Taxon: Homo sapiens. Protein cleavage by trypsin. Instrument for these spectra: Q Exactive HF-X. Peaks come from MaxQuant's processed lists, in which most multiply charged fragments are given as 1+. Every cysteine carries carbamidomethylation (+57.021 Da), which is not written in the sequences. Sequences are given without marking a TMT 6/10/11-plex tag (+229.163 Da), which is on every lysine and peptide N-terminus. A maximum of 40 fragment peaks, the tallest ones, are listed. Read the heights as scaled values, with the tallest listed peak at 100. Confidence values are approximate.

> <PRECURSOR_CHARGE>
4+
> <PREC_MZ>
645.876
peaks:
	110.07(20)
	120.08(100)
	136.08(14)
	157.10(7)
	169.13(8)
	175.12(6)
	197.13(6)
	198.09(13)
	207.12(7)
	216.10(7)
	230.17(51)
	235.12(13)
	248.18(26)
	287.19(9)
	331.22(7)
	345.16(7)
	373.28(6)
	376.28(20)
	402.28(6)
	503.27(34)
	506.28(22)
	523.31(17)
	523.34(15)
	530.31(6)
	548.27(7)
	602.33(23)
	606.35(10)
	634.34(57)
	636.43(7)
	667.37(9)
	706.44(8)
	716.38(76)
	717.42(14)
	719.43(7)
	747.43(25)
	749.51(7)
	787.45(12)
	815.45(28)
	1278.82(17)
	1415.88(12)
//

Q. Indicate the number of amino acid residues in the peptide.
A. A total of 16 residues.

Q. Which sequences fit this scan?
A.
  EFQLFSSPHGKDLLFK: 0.99

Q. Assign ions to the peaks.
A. 120.08: Imm-F, 634.34: b3, 230.17: cleaved tag, 747.43: b4, 506.28: b2, 110.07: Imm-H, 376.28: y1, 1278.82: y7, 523.34: y2, 235.12: internal PH, 1415.88: y8, 606.35: a3, 667.37: internal HGKD, 636.43: y3, 749.51: y4, 719.43: a4, 331.22: a1, 207.12: internal PH-CO, 530.31: internal GKD